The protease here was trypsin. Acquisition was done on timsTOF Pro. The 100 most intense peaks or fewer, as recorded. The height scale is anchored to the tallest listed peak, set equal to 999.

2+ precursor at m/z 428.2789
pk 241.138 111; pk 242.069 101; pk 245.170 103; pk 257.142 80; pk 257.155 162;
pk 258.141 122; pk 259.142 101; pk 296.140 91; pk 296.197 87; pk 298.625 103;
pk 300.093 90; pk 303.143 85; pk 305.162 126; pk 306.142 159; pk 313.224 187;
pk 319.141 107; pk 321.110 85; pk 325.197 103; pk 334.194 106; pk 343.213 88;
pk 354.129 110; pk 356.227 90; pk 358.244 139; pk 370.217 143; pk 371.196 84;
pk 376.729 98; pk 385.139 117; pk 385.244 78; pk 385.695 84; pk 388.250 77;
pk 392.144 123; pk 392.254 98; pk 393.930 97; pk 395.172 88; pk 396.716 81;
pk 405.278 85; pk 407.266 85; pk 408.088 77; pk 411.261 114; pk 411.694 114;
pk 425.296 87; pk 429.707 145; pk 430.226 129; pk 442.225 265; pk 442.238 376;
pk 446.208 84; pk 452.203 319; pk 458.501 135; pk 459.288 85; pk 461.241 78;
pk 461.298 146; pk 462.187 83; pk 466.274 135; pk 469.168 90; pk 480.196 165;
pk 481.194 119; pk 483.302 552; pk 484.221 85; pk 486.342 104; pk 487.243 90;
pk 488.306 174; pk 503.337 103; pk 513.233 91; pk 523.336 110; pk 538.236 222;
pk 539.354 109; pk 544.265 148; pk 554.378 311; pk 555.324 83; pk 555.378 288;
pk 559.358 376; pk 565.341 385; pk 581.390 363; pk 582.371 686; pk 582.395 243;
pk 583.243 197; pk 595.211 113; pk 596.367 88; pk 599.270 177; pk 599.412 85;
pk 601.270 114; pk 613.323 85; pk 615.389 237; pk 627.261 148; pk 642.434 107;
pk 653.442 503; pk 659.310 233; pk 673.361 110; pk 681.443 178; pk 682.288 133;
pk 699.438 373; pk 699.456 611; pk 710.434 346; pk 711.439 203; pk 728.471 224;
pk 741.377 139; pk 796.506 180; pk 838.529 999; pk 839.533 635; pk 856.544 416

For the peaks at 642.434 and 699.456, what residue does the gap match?
The gap amounts to 57.022; the matching residue is glycine (G) at residue mass 57.021.

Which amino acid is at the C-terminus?
R = arginine.

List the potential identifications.
RGGVLVVR, probability 99%

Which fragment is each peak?
486.342 is y4, 642.434 is y6 +GV, 699.456 is y7 +G, 370.217 is b4, 483.302 is b5 +L, 582.371 is b6 +V, 681.443 is b7 +V, 356.227 is y3-NH3, 466.274 is b5-NH3, 565.341 is b6-NH3, 554.378 is a6

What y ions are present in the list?
y4, y6 and y7.

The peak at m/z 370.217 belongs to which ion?
The ion b4 gives the peak at m/z 370.217; it corresponds to the first 4 residues (RGGV), charge 1+.